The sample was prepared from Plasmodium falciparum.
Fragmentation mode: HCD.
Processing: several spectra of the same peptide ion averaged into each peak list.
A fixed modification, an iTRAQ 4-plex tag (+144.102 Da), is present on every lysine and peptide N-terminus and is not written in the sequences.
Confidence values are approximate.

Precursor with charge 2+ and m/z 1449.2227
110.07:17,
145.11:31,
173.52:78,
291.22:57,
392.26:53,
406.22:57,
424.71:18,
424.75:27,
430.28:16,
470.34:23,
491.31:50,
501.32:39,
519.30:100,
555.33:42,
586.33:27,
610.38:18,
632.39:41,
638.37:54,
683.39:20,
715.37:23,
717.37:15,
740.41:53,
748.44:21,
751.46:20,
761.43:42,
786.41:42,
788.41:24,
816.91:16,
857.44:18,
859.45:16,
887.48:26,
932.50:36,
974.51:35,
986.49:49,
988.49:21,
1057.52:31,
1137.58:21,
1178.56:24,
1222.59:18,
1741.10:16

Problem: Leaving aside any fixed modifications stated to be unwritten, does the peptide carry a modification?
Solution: No, there is none to report.

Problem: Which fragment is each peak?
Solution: 291.22 = y1 +K, 392.26 = y2 +T, 555.33 = y3 +Y, 683.39 = y5 +GA, 740.41 = y6 +G, 887.48 = y7 +F, 974.51 = y8 +S, 1137.58 = y9 +Y, 406.22 = b3 +FGG, 519.30 = b4 +L, 632.39 = b5 +L, 761.43 = b6 +E, 932.50 = b8 +GN, 1178.56 = b10 +MD, 491.31 = a4, 145.11 = whole tag

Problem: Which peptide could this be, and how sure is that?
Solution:
1. FGGLLEGNMDINNLQYSFGGAYTK [0.99]

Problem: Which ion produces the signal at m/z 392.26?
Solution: At m/z 392.26 the ion is y2, which denotes the last 2 residues (TK), charge 1+.

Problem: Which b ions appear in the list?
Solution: b3, b4, b5, b6, b8 and b10.